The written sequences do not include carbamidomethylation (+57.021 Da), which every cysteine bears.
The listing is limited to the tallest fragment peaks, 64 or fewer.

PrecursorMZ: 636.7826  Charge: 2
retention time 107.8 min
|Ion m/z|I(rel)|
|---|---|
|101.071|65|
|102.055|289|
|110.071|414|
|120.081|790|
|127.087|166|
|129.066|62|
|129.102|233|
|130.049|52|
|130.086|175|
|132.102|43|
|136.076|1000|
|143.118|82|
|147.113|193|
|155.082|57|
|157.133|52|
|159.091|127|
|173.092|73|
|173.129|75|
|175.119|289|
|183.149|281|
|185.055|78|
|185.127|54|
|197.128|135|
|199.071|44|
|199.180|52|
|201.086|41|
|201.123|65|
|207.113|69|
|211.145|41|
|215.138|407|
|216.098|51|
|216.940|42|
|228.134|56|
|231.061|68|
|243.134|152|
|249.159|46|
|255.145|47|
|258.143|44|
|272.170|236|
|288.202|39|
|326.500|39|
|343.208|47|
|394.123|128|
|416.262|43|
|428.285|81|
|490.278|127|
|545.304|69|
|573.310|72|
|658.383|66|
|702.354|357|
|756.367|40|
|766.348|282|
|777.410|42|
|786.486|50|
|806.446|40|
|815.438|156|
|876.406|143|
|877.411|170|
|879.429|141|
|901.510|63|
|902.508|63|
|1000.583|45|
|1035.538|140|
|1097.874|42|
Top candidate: DDYLEM[Oxidation]FAPR
Chance of being right: 99%
Modifications: oxidation on M6; Elemental formula: C56H81N13O19S; Theoretical neutral mass: 1271.5492 Da; Intensity explained: 46%; Backbone bonds with an ion: 7 of 9; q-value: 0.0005; Protein: PXN (MEDL_15330, A0A8S3R120); Measured neutral mass: 1271.551 Da
Marked peaks: Imm-Y (136.076) | Imm-F (120.081) | y6-CH4SO (702.354) | Imm-E (102.055) | y1 (175.119) | y6 (766.348) | y2 (272.170) | y7-CH4SO (815.438) | y7 (879.429) | b3 (394.123) | y4 (490.278) | y5-CH4SO (573.310) | b2 (231.061) | y3 (343.208) | y2-NH3 (255.145)

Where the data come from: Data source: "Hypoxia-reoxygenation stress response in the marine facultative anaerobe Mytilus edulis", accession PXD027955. Species of origin: Mytilus edulis. Sample details: material: digestive gland mitochondria; extract: phosphoprotein enrichment; treatment: normoxic control. The protease used was trypsin. Spectra from Q Exactive.